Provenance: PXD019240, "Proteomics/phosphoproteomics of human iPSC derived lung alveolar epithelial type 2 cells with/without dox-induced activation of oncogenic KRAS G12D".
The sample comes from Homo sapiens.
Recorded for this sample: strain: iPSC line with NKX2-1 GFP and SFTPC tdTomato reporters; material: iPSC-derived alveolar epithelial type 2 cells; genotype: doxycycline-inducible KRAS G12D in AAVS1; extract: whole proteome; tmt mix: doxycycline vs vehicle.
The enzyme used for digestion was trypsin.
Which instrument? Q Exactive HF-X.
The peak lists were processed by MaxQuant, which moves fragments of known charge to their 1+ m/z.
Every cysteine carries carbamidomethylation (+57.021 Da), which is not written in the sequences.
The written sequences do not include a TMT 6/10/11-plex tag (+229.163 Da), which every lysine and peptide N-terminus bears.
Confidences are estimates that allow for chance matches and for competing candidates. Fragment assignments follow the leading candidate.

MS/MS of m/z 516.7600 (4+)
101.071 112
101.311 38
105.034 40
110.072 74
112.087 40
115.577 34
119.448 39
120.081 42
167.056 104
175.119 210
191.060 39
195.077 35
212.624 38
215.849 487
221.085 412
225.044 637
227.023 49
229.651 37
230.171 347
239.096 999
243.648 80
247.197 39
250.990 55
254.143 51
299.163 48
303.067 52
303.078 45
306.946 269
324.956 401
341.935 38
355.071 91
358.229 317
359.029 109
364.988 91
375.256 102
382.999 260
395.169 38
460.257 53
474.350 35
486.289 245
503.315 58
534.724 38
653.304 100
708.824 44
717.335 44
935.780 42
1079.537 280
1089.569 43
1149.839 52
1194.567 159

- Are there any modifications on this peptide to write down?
  None.

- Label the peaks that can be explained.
  Imm-Q 101.071
Imm-R-NH3 112.087
y1 175.119
whole tag 230.171
b1 358.229
y5 2+ 460.257
b2 486.289
y8-NH3 2+ 653.304
y9-NH3 2+ 717.335
y6 1079.537
y7 1194.567

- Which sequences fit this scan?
  QQQQQDCEEKER, probability 99%

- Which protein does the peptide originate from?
  Rab GTPase-binding effector protein 2 (RABEP2, Q9H5N1), residues 109 to 120.

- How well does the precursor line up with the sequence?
  Theoretical m/z = 516.7600, thus error = +0.1 ppm.

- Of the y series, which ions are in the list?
  y1, y5, y6 and y7.

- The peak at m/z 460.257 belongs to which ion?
  The annotation at m/z 460.257 is y5 2+, which stands for the last 5 residues (EEKER), charge 2+.